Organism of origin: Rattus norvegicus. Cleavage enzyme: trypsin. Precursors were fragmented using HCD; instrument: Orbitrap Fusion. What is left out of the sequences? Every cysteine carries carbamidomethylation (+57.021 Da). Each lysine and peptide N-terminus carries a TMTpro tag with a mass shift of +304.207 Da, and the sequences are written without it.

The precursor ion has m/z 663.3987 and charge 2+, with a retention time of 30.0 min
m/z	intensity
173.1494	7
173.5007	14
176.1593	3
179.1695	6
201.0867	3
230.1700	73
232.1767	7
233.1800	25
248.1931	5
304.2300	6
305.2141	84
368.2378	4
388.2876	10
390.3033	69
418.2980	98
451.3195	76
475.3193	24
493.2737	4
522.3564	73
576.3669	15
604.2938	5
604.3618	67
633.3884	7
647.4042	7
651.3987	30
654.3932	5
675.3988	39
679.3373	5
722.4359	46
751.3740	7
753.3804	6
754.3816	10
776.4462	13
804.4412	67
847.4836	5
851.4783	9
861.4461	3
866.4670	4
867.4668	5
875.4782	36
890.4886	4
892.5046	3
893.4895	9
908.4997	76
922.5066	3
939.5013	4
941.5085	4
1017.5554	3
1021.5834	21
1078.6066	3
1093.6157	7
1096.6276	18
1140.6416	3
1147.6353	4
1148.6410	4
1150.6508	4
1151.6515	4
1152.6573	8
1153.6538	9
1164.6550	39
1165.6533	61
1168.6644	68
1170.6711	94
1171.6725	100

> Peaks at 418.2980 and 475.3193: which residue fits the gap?
The distance between the peaks is 57.0213, which fits the residue mass of glycine (G), 57.0215.

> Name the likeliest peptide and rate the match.
IGEAEAK 99%

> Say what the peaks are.
201.0867 is internal-EA | 305.2141 is intact tag | 390.3033 is a1 | 418.2980 is b1 | 451.3195 is y1 | 475.3193 is b2 | 522.3564 is y2 | 576.3669 is a3 | 604.3618 is b3 | 633.3884 is y3-H2O | 647.4042 is a4 | 651.3987 is y3 | 654.3932 is precursor-H2O^2+ | 675.3988 is b4 | 722.4359 is y4 | 776.4462 is a5 | 804.4412 is b5 | 847.4836 is a6 | 851.4783 is y5 | 875.4782 is b6 | 890.4886 is y6-H2O | 908.4997 is y6

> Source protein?
Flotillin-1 (Flot1, Q9Z1E1), residues 178 to 184 (other genes whose proteins hold it: 1).